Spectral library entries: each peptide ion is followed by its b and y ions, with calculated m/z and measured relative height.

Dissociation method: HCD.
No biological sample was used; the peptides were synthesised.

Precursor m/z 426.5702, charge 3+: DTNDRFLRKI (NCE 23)
- 132.102 0.015 <y1+>
- 217.082 0.077 <b2+>
- 260.197 0.003 <y2+>
- 265.195 0.004 <y4++>
- 301.630 0.004 <b5++>
- 331.125 0.005 <b3+>
- 338.729 0.006 <y5++>
- 375.164 0.002 <b6++>
- 416.298 0.016 <y3+>
- 416.779 0.096 <y6++>
- 446.152 0.011 <b4+>
- 474.293 0.102 <y7++>
- 509.757 0.006 <b8++>
- 529.382 0.014 <y4+>
- 531.314 1.000 <y8++>
- 573.804 0.062 <b9++>
- 581.838 0.209 <y9++>
- 602.253 0.009 <b5+>
- 676.450 0.008 <y5+>
- 749.321 0.005 <b6+>

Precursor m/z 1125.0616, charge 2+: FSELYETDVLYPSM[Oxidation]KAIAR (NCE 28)
- 175.119 0.071 <y1+>
- 246.156 0.070 <y2+>
- 364.150 0.157 <b3+>
- 430.277 0.044 <y4+>
- 477.234 0.141 <b4+>
- 640.298 0.061 <b5+>
- 769.340 0.049 <b6+>
- 805.416 0.051 <y14++>
- 886.948 0.056 <y15++>
- 889.492 1.000 <y8+>
- 943.490 0.118 <y16++>
- 985.415 0.156 <b8+>
- 1052.556 0.558 <y9+>
- 1084.483 0.180 <b9+>
- 1165.640 0.334 <y10+>
- 1197.567 0.105 <b10+>
- 1264.708 0.121 <y11+>
- 1360.631 0.040 <b11+>
- 1379.735 0.139 <y12+>
- 1609.825 0.055 <y14+>

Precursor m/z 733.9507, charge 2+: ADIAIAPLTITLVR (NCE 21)
- 175.119 0.017 <y1+>
- 300.155 0.168 <b3+>
- 371.193 0.381 <b4+>
- 456.797 0.047 <y8++>
- 484.277 0.336 <b5+>
- 488.319 0.022 <y4+>
- 492.316 0.015 <y9++>
- 548.858 0.017 <y10++>
- 555.314 0.387 <b6+>
- 584.377 0.035 <y11++>
- 601.403 0.027 <y5+>
- 640.919 0.024 <y12++>
- 702.451 0.030 <y6+>
- 815.535 0.017 <y7+>
- 912.588 1.000 <y8+>
- 983.625 0.710 <y9+>
- 1096.709 0.219 <y10+>
- 1167.746 0.093 <y11+>

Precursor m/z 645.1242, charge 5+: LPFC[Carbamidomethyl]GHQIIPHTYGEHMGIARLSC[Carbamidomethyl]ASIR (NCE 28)
- 175.119 0.250 <y1+>
- 211.144 0.233 <b2+>
- 420.695 0.703 <b7++>
- 477.237 0.265 <b8++>
- 491.259 0.162 <y13+++>
- 553.280 0.092 <y15+++>
- 602.335 0.673 <y11++>
- 607.635 0.080 <y16+++>
- 641.317 0.359 <y17+++>
- 650.835 0.101 <b11++>
- 667.855 0.266 <y12++>
- 687.004 0.270 <y18+++>
- 693.335 0.093 <y6+>
- 719.354 1.000 <y19+++>
- 736.385 0.168 <y13++>
- 800.906 0.065 <y14++>
- 829.417 0.306 <y15++>
- 840.382 0.235 <b7+>
- 883.116 0.082 <y23+++>
- 902.123 0.094 <y24+++>
- 910.948 0.386 <y16++>
- 953.466 0.312 <b8+>
- 955.467 0.117 <y25+++>
- 961.472 0.569 <y17++>
- 1030.002 0.094 <y18++>
- 1066.550 0.090 <b9+>
- 1078.528 0.186 <y19++>

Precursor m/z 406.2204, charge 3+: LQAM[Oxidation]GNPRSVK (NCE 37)
- 147.113 0.320 <y1+>
- 242.150 0.212 <b2+>
- 246.181 0.033 <y2+>
- 293.687 0.091 <y5++>
- 313.187 0.035 <b3+>
- 333.213 0.083 <y3+>
- 350.709 0.042 <y6++>
- 379.219 0.154 <y7++>
- 452.737 0.093 <y8++>
- 488.256 0.040 <y9++>
- 489.314 0.051 <y4+>
- 535.774 0.011 <b10++>
- 586.367 1.000 <y5+>
- 700.410 0.157 <y6+>
- 757.432 0.983 <y7+>
- 904.467 0.053 <y8+>
- 975.504 0.012 <y9+>